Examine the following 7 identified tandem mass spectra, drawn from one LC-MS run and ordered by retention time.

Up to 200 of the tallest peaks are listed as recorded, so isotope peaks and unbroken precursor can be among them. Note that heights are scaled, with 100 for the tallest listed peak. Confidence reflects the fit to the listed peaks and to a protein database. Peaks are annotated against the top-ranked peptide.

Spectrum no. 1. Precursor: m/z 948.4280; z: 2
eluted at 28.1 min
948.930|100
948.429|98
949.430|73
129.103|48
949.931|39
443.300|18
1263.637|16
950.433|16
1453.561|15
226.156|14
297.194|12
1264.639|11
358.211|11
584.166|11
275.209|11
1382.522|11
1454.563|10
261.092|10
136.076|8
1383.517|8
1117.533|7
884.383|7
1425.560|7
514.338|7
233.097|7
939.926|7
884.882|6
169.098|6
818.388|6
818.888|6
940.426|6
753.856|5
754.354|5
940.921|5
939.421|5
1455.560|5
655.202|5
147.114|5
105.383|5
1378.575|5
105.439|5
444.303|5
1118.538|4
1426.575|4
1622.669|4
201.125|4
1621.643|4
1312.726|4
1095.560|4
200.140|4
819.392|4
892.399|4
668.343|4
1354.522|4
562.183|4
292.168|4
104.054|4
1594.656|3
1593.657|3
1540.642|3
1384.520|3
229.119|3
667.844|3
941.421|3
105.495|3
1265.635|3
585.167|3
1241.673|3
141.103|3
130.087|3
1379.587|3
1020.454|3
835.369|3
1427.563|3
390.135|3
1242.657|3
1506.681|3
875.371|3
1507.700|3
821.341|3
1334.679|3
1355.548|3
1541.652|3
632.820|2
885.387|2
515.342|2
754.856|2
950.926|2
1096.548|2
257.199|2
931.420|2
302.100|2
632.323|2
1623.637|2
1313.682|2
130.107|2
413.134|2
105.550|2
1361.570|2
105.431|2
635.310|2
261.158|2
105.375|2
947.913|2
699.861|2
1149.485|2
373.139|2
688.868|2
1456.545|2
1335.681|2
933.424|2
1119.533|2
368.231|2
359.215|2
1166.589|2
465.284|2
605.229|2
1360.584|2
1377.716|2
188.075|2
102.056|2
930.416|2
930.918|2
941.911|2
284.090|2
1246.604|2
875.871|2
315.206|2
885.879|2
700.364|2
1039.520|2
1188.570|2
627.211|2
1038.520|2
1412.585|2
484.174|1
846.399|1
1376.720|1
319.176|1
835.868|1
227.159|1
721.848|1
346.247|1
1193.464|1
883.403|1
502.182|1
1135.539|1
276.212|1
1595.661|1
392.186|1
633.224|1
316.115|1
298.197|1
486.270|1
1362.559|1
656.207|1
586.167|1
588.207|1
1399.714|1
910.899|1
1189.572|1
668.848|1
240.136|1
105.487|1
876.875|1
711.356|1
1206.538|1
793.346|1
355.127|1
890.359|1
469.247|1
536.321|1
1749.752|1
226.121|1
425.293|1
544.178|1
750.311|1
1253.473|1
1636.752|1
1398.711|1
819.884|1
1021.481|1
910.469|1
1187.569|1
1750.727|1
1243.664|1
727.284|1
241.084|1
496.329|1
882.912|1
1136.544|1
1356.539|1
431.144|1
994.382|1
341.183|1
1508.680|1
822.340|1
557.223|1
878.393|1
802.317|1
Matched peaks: Imm-E at 102.06; Imm-M at 104.05; y1-H2O at 129.10; y1-NH3 at 130.09; y1-H2O M+1 at 130.11; y1 at 147.11; int. PAG at 226.12; a2 at 233.10; int. APA at 240.14; y2-H2O at 257.20; b2 at 261.09; y2 at 275.21; y2 M+1 at 276.21; int. EGD-H2O at 284.09; int. PAK at 297.19; int. PAK M+1 at 298.20; int. EGD at 302.10; int. EEG at 316.12; y3 at 346.25; int. APAK at 368.23; int. EGDA at 373.14; b3 at 390.14; int. EEGD at 431.14; y4 at 443.30; y4 M+1 at 444.30; y5 at 514.34; y5 M+1 at 515.34; b5-H2O at 544.18; b5 at 562.18; a6 at 605.23; y14²⁺ at 632.32; y14²⁺ M+1 at 632.82; b6 at 633.22; y15²⁺ at 667.84; y15²⁺ M+1 at 668.34; y15²⁺ M+2 at 668.85; y18²⁺ at 818.39; y18²⁺ M+1 at 818.89; y18²⁺ M+2 at 819.39; b19²⁺ at 875.37; b19²⁺ M+1 at 875.87; y19²⁺ at 882.91; y9 at 910.47; p-H2O²⁺ at 939.42; p-H2O²⁺ M+1 at 939.93; p-H2O²⁺ M+2 at 940.43; p-H2O²⁺ M+3 at 940.92; p²⁺ at 948.43; p²⁺ M+1 at 948.93; p²⁺ M+2 at 949.43; p²⁺ M+3 at 949.93; y11 at 1038.52; y11 M+1 at 1039.52; y13 at 1166.59; y14-NH3 at 1246.60; y14 at 1263.64; y14 M+1 at 1264.64; y14 M+2 at 1265.64; y15 at 1334.68; y15 M+1 at 1335.68; a15 at 1354.52; b15 at 1382.52; b15 M+1 at 1383.52; b15 M+2 at 1384.52; a16 at 1425.56; a16 M+1 at 1426.58; b16 at 1453.56; b16 M+1 at 1454.56; b16 M+2 at 1455.56; a18 at 1593.66; a18 M+1 at 1594.66; a18 M+2 at 1595.66; b18 at 1621.64; b19 at 1749.75
Rank 1: MEEGDAPAGGASASEAPAKK with a sodium ion in place of a proton (+21.982 Da); the site is not settled
Confidence: fairly high, 90%
Taxon: Candida albicans; Neutral mass: 1894.841 Da

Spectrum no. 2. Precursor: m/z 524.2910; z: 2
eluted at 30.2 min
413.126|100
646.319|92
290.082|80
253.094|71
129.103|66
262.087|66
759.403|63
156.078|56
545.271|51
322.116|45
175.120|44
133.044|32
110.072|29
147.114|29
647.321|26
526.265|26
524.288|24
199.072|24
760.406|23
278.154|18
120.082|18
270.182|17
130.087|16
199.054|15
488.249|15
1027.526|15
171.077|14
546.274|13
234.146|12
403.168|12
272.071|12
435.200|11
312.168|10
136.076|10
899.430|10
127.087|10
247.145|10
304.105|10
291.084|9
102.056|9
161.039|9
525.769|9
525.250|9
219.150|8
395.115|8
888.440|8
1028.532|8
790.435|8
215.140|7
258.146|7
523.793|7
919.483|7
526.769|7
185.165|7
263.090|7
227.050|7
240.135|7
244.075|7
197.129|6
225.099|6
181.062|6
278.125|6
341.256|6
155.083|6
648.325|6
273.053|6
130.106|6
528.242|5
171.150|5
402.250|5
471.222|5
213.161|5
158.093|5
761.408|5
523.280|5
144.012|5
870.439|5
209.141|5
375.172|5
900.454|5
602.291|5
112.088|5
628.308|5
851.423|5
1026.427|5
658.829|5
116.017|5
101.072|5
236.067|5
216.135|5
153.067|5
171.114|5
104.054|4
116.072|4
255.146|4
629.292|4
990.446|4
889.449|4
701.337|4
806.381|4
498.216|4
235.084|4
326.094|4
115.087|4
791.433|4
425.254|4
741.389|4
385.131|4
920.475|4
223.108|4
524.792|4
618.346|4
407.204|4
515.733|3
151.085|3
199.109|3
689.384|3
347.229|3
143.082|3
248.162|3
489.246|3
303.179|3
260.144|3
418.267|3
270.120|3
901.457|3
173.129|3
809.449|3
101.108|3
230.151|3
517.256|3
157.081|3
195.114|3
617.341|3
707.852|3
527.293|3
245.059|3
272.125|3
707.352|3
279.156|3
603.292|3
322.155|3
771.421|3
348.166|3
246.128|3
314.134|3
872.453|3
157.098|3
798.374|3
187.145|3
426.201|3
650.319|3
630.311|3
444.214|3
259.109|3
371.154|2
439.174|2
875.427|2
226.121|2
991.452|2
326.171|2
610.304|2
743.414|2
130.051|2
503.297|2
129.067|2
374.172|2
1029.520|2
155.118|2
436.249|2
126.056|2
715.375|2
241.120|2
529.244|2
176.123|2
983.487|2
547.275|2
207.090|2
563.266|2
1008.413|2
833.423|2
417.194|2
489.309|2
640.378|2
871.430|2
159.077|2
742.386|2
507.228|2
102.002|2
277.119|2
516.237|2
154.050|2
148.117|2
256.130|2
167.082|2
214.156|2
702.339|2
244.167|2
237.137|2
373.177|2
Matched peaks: a1 at 101.11; Imm-E at 102.06; y1-H2O at 129.10; y1-NH3 at 130.09; y1-H2O M+1 at 130.11; y1 at 147.11; y1 M+1 at 148.12; y2-H2O at 216.14; a2 at 230.15; y2 at 234.15; b2-H2O at 240.14; b2-NH3 at 241.12; b2 at 258.15; y3 at 347.23; y4 at 418.27; y5 at 489.31; p²⁺ at 524.29; p²⁺ M+1 at 524.79; y6 at 618.35; b6 at 630.31; y7 at 689.38; y8 at 790.44; y8 M+1 at 791.43; y9 at 919.48
Rank 1: KETAEAALSK
Confidence: fairly high, 90%
Modified residues: none; Calculated mass: 1046.5608 Da; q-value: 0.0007; Taxon: Candida albicans; Neutral mass: 1046.567 Da; Peptide ends: one end was not made by the enzyme

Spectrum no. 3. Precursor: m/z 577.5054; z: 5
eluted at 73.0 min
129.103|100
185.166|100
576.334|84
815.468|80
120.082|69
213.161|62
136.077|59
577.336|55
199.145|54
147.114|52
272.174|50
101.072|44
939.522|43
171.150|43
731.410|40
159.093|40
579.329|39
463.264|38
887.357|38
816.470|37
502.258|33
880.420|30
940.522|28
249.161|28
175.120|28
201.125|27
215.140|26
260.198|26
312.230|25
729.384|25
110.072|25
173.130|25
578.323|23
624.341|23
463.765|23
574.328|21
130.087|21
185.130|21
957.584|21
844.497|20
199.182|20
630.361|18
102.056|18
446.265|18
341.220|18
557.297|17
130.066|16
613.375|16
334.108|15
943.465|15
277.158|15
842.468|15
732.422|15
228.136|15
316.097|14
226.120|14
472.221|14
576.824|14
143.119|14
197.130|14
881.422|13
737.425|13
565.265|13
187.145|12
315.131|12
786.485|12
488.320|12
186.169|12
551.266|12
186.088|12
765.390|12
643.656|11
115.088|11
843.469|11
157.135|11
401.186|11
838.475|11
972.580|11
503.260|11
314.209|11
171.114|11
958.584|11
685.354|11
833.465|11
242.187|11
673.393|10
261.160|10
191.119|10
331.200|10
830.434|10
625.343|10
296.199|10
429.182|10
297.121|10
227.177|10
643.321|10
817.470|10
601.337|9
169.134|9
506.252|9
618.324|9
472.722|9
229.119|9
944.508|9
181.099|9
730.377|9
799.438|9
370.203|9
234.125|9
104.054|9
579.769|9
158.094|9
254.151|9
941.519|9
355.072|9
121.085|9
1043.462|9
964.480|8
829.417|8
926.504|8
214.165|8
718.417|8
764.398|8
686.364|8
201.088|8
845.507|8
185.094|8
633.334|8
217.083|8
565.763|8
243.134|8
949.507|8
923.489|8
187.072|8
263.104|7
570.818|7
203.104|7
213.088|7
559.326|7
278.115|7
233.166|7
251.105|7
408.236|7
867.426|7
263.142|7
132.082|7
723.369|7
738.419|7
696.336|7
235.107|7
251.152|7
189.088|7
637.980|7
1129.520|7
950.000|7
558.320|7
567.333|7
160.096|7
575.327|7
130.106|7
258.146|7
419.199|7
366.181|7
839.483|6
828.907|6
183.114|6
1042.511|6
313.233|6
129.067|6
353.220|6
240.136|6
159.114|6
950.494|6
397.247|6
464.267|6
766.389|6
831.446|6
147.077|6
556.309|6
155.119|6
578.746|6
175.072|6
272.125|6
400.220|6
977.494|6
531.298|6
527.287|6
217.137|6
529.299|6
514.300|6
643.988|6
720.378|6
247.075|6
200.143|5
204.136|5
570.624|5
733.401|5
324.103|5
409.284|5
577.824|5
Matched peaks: Imm-Q at 101.07; Imm-E at 102.06; Imm-H at 110.07; y1-H2O at 129.10; y1-NH3 at 130.09; y1-H2O M+1 at 130.11; y1 at 147.11; Imm-W at 159.09; Imm-W M+1 at 160.10; b2 at 242.19; y2 at 260.20; y7²⁺ at 400.22; y4 at 446.27; b5 at 529.30; y5-H2O at 556.31; y5-NH3 at 557.30; y5 at 574.33; y5 M+1 at 575.33; b17³⁺ at 633.33; y16³⁺ at 643.32; y16³⁺ M+1 at 643.66; y16³⁺ M+2 at 643.99; y6-NH3 at 685.35; y6-NH3 M+1 at 686.36; b7 at 729.38; y7 at 799.44; b8 at 842.47; b8 M+1 at 843.47; b17²⁺ at 949.51; b17²⁺ M+1 at 950.00; b17²⁺ M+2 at 950.49; y16²⁺ at 964.48
Rank 1: LKSEAAEIIPDHRPPQDWPQQGEIK with an M+1 precursor
Confidence: fairly high, 90%
Modified residues: none; Calculated mass: 2881.4723 Da; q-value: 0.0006; Taxon: Candida albicans; Neutral mass: 2882.491 Da (M+1 peak)

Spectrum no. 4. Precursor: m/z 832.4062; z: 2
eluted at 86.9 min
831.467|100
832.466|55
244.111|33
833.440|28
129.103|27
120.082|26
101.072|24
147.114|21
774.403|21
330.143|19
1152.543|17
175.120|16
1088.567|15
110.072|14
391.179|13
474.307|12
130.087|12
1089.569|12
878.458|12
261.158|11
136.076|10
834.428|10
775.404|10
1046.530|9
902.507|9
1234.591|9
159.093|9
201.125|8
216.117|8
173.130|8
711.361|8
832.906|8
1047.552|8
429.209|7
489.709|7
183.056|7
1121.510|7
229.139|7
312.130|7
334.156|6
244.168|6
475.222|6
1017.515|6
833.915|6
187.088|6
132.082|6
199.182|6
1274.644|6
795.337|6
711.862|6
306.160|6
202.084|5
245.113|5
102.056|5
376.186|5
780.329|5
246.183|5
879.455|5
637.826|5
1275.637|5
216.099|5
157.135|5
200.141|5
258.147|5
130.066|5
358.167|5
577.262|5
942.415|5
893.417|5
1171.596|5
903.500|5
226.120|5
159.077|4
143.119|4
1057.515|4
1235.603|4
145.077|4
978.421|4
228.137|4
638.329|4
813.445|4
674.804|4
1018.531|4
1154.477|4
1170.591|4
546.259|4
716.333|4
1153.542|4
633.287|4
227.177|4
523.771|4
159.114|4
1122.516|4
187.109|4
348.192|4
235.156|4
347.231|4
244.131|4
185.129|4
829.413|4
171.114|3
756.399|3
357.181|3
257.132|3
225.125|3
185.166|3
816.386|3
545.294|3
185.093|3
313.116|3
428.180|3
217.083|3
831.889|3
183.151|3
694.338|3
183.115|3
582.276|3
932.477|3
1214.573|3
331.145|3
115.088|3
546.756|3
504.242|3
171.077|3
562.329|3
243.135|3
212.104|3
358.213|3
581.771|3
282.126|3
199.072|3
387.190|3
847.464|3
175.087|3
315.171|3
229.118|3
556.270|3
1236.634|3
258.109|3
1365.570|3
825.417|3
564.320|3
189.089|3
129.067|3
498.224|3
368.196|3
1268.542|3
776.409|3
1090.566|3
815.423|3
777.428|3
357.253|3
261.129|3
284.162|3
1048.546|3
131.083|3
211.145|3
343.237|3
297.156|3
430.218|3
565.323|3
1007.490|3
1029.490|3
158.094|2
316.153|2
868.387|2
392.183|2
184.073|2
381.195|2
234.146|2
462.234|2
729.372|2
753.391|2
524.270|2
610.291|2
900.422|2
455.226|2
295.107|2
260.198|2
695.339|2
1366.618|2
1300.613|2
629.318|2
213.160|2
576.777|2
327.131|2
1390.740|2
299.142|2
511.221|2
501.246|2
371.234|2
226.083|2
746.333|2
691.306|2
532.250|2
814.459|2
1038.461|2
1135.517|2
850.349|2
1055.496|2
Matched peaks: Imm-Q at 101.07; Imm-E at 102.06; y1-H2O at 129.10; y1-NH3 at 130.09; y1 at 147.11; b2-H2O at 184.07; b2 at 202.08; y2-NH3 at 244.13; y2 at 261.16; b3-H2O at 312.13; b3-NH3 at 313.12; b3 at 330.14; b3 M+1 at 331.15; y3-H2O at 358.17; y3 at 376.19; b4 at 429.21; y4 at 504.24; y5 at 633.29; b7-NH3 at 753.39; y6 at 780.33; y7-CH4SO at 829.41; y7 at 893.42; y9 at 1121.51; y9 M+1 at 1122.52; y10 at 1234.59; y10 M+1 at 1235.60
Rank 1: NSQVIDLIM[Oxidation]EQDNK with an M+1 precursor
Confidence: high, 99%
Modified residues: oxidation on M9; Calculated mass: 1661.7931 Da; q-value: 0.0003; Taxon: Candida albicans; Neutral mass: 1662.798 Da (M+1 peak)

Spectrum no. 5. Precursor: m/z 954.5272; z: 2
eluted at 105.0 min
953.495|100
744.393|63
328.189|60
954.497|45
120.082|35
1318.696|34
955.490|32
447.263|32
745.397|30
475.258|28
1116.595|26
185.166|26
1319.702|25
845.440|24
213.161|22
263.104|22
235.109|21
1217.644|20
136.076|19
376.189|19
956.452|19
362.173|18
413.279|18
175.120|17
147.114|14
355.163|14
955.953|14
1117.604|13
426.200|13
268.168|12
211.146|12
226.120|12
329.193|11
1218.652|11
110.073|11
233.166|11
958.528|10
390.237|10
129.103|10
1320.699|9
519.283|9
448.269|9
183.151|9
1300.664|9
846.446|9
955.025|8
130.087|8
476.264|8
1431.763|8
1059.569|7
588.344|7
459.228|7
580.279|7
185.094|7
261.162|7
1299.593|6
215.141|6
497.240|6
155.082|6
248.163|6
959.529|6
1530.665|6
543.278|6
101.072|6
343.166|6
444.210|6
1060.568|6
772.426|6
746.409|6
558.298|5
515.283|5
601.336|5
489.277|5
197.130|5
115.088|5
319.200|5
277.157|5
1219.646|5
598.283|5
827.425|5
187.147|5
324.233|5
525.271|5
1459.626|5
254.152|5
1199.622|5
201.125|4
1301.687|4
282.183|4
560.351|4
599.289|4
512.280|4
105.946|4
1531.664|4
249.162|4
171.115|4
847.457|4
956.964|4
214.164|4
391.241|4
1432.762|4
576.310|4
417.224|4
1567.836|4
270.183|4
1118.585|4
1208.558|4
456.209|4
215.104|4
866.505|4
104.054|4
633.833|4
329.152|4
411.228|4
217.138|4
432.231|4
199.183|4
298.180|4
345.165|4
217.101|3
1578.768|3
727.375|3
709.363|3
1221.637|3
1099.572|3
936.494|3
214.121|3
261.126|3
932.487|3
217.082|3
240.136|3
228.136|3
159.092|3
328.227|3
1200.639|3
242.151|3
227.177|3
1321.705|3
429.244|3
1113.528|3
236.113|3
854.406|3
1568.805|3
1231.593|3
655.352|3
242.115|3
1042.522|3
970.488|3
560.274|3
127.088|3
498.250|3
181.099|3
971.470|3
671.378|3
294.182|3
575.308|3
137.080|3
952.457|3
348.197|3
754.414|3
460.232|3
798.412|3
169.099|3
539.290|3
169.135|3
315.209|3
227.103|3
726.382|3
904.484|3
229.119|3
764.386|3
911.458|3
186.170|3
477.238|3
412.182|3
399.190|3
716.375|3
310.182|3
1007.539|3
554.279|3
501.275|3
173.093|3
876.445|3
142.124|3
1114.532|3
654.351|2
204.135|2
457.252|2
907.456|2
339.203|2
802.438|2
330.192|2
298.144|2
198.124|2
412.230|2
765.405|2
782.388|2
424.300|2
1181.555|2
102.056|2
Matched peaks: Imm-Q at 101.07; Imm-E at 102.06; Imm-F at 120.08; y1-H2O at 129.10; y1-NH3 at 130.09; y1 at 147.11; int. AT-H2O at 155.08; int. AT at 173.09; a2 at 185.17; a2 M+1 at 186.17; int. IT-CO at 187.15; int. IT-H2O at 197.13; int. PQ-CO at 198.12; b2 at 213.16; b2 M+1 at 214.16; int. VD at 215.10; int. IT at 215.14; int. PQ at 226.12; int. FI-CO at 233.17; int. DF-CO at 235.11; int. DF-CO M+1 at 236.11; y2 at 248.16; int. FI at 261.16; int. DF at 263.10; y3 at 319.20; b3 at 328.19; b3 M+1 at 329.19; int. PQE at 355.16; int. VDF at 362.17; int. DFI at 376.19; y4 at 390.24; y4 M+1 at 391.24; int. PQEA at 426.20; a4 at 447.26; a4 M+1 at 448.27; int. TPQE at 456.21; b4-H2O at 457.25; b4 at 475.26; b4 M+1 at 476.26; int. DFIT at 477.24; int. PQEAA at 497.24; y5-H2O at 501.28; y5 at 519.28; a5 at 560.35; b5 at 588.34; int. PQEAAT at 598.28; int. PQEAAT M+1 at 599.29; b6-H2O at 671.38; y7-H2O at 726.38; y7 at 744.39; y7 M+1 at 745.40; b7-H2O at 772.43; y8-H2O at 827.43; y8 at 845.44; y8 M+1 at 846.45; y8 M+2 at 847.46; y9 at 958.53; y9 M+1 at 959.53; y10 at 1059.57; y10 M+1 at 1060.57; y11-NH3 at 1099.57; y11 at 1116.60; y11 M+1 at 1117.60; y12 at 1217.64; y12 M+1 at 1218.65; y12 M+2 at 1219.65; y13 at 1318.70; y13 M+1 at 1319.70; y13 M+2 at 1320.70; y13 M+3 at 1321.71
Rank 1: IVDFITTGTLTPQEAATK with an M+2 precursor
Confidence: fairly high, 90%
Modified residues: none; Calculated mass: 1905.0095 Da; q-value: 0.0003; Taxon: Candida albicans; Neutral mass: 1907.040 Da (M+2 peak)

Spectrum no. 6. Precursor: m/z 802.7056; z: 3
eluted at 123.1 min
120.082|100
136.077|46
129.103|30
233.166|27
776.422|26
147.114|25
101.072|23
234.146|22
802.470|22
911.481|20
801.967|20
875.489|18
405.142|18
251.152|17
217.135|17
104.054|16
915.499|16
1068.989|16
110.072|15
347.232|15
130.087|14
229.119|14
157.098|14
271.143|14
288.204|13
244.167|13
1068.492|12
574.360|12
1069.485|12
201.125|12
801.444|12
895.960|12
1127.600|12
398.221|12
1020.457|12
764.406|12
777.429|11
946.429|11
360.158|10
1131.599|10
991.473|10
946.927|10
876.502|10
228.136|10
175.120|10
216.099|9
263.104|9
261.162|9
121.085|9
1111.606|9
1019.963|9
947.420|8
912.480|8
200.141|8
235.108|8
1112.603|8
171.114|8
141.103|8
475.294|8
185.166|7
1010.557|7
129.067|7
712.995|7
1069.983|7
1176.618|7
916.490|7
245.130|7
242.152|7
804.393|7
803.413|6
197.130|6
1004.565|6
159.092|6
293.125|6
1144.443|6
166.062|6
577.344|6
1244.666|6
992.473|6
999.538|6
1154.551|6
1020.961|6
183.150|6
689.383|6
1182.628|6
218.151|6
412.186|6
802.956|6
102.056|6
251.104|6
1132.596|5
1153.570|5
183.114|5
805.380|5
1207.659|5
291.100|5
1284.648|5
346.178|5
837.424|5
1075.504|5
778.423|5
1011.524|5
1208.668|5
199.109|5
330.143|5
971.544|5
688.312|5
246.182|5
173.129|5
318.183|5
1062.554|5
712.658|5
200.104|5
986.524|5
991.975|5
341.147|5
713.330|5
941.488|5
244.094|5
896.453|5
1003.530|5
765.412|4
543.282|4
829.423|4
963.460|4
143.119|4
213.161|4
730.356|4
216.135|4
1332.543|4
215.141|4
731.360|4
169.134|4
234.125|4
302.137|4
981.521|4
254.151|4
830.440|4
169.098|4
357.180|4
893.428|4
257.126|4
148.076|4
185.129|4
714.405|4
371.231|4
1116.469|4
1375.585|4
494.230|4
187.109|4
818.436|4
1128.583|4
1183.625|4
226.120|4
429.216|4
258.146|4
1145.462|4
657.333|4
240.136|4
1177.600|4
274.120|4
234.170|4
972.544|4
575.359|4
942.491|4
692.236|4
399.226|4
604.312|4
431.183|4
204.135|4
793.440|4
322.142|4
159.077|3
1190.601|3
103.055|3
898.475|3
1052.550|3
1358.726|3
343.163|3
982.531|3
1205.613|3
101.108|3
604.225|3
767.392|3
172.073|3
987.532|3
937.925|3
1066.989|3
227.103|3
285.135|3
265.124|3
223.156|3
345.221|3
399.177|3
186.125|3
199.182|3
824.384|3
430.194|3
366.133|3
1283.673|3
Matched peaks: Imm-Q at 101.07; Imm-K at 101.11; Imm-E at 102.06; Imm-M at 104.05; Imm-F at 120.08; Imm-F M+1 at 121.09; a2 at 129.10; y1-NH3 at 130.09; y1 at 147.11; b2 at 157.10; y2-H2O at 216.14; y2 at 234.15; int. GAQ at 257.13; b3 at 271.14; int. VSD at 302.14; int. DVQ at 343.16; y3 at 347.23; int. QVSD at 430.19; y4 at 475.29; y5 at 574.36; y5 M+1 at 575.36; y6 at 689.38; y19³⁺ at 712.66; y19³⁺ M+1 at 713.00; y19³⁺ M+2 at 713.33; y7 at 776.42; y7 M+1 at 777.43; y15-H2O²⁺ at 804.39; y8 at 875.49; y17-NH3²⁺ at 937.93; y17²⁺ at 946.43; y17²⁺ M+1 at 946.93; y9-NH3 at 986.52; y9-NH3 M+1 at 987.53; y18²⁺ at 1019.96; y18²⁺ M+1 at 1020.46; y18²⁺ M+2 at 1020.96; y19²⁺ at 1068.49; y19²⁺ M+1 at 1068.99; y19²⁺ M+2 at 1069.49; y19²⁺ M+3 at 1069.98; y11 at 1131.60; y11 M+1 at 1132.60; b12 at 1332.54
Rank 1: VGNPFDEDTFMGAQVSDVQLSK and a sodium ion in place of a proton (+21.982 Da), position not fixed by the fragments
Confidence: fairly high, 90%
Taxon: Candida albicans; Neutral mass: 2405.095 Da

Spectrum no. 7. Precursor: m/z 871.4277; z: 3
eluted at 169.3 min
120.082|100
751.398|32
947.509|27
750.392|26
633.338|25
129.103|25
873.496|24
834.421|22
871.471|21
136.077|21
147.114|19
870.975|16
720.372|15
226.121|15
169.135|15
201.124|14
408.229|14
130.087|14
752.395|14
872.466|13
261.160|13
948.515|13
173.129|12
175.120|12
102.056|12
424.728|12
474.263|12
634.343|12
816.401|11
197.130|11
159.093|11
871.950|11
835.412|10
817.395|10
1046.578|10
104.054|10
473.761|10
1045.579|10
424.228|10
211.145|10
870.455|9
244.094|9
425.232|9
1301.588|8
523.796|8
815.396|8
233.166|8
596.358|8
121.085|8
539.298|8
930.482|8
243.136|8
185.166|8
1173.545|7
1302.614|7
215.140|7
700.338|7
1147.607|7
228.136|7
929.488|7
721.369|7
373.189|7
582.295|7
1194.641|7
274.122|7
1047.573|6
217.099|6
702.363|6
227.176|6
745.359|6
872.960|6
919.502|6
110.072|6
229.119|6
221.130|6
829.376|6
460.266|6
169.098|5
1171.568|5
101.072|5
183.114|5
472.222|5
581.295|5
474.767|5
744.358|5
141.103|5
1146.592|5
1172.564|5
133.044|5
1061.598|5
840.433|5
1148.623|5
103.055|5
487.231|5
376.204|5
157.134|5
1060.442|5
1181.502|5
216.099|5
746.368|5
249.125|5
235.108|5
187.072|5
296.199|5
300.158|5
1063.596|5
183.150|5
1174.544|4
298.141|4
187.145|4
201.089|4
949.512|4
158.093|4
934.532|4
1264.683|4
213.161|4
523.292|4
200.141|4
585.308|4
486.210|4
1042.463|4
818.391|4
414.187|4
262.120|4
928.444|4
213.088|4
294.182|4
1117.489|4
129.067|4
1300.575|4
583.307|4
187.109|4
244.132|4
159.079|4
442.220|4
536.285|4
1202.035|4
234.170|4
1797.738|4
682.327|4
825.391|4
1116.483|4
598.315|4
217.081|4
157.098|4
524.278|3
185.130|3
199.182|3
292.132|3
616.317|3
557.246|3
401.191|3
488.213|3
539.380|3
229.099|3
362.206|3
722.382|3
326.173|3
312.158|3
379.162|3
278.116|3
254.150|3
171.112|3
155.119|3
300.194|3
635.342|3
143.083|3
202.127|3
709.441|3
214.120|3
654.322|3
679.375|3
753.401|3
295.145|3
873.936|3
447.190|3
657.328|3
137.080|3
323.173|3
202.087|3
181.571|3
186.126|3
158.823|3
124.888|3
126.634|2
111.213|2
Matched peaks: Imm-Q at 101.07; Imm-E at 102.06; Imm-M at 104.05; Imm-F at 120.08; Imm-F M+1 at 121.09; y1-H2O at 129.10; y1-NH3 at 130.09; Imm-C(cam) at 133.04; y1 at 147.11; a2 at 173.13; b2-H2O at 183.11; b2 at 201.12; b2 M+1 at 202.13; y2-NH3 at 244.13; int. GPV at 254.15; y2 at 261.16; int. SGF-H2O at 274.12; int. SGF at 292.13; int. PVE at 326.17; int. PQF at 373.19; int. SGFS at 379.16; y3 at 408.23; b4 at 447.19; y8²⁺ at 474.26; y8²⁺ M+1 at 474.77; b5-H2O at 486.21; int. PQFN at 487.23; y4 at 536.29; int. PVEC[Carbamidomethyl]A at 557.25; y5-NH3 at 616.32; y5 at 633.34; y5 M+1 at 634.34; y5 M+2 at 635.34; b7-H2O at 682.33; b7 at 700.34; y6-H2O at 702.36; y6 at 720.37; y6 M+1 at 721.37; y7-H2O at 816.40; y7-NH3 at 817.40; y7-NH3 M+1 at 818.39; b8 at 829.38; y7 at 834.42; y8-H2O at 929.49; y8-NH3 at 930.48; y8 at 947.51; y8 M+1 at 948.52; y8 M+2 at 949.51; b10 at 1060.44; y10 at 1147.61; b11 at 1173.55; b11 M+1 at 1174.54
Rank 1: LSMDGPVEC[Carbamidomethyl]ALSGFSLLNSPQFNK with an M+1 precursor
Confidence: high, 99%
Modified residues: carbamidomethylation on C9; Calculated mass: 2610.2458 Da; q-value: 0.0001; Taxon: Candida albicans; Neutral mass: 2611.261 Da (M+1 peak)

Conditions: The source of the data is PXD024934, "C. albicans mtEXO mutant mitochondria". Source organism: Candida albicans. Recorded for this sample: material: isolated mitochondria; extract: FASP trypsin digest. Enzymatic digestion was performed using trypsin. Peptides were fragmented with HCD and the spectra were recorded on LTQ Orbitrap Elite.